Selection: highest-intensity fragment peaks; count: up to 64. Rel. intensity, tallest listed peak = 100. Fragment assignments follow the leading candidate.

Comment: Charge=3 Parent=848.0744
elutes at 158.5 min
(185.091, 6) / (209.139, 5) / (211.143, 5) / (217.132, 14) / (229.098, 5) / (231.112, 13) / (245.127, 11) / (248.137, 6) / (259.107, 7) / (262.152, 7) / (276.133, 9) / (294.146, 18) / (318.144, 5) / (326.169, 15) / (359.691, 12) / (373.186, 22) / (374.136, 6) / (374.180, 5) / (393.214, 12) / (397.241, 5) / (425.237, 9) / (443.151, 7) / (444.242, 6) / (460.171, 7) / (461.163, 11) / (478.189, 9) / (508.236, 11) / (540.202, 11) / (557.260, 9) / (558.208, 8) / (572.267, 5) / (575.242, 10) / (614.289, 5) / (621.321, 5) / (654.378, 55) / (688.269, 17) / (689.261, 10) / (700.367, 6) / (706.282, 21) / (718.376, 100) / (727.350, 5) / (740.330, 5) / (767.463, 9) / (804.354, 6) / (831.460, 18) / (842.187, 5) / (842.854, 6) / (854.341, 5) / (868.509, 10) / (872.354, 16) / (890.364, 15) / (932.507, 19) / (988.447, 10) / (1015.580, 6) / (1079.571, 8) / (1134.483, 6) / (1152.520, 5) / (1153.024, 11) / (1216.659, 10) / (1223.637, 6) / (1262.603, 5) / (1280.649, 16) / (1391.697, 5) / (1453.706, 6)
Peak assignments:
mz,ion
294.146,y2 +M(+15.99)K
393.214,y3 +V
508.236,y4 +D
621.321,y5 +L
718.376,y6 +P
359.691,y6^2
831.460,y7 +L
932.507,y8 +T
1079.571,y9 +F
1223.637,y11 +GS
1280.649,y12 +G
276.133,b2 +QF
478.189,b4 +DS
575.242,b5 +P
706.282,b6 +M
890.364,b8 +PS
1134.483,b10 +PF
444.242,y4-CH4SO
654.378,y6-CH4SO
700.367,y6-H2O
767.463,y7-CH4SO
868.509,y8-CH4SO
1015.580,y9-CH4SO
259.107,b2-NH3
374.136,b3-NH3
461.163,b4-NH3
688.269,b6-H2O
689.261,b6-NH3
872.354,b8-H2O
248.137,a2
185.091,internal-SP
211.143,internal-LP
217.132,internal-PF-CO
229.098,internal-PM
245.127,internal-PF
326.169,internal-PLD
373.186,internal-PFQ
425.237,internal-PLDV
572.267,internal-PLDVM(+15.99)
614.289,internal-PSPFQG
ID: QFDSPMPSPFQGGSFTLPLDVM(+15.99)K (0.99)
PTMs: oxidation on M22 | Monoisotopic mass: 2541.1920 Da | Mass error: +3.7 ppm | Share of listed intensity explained: 77% | Backbone bonds with an ion: 16 of 22 | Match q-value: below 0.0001 | Measured neutral mass: 2541.201 Da

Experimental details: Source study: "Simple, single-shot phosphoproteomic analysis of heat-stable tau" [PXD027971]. Species in the dataset: Macaca mulatta and Rattus norvegicus. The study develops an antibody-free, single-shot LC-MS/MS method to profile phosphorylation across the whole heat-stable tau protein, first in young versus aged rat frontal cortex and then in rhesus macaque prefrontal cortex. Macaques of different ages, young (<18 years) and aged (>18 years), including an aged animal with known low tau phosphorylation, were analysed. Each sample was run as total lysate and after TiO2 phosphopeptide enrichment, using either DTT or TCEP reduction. Conditions of this sample: material: dorsolateral prefrontal cortex; time: 28.6 years of age; age group: aged; extract: heat-stable fraction, total lysate (unenriched). The protein sample was treated with trypsin for digestion. Data were collected on Q Exactive.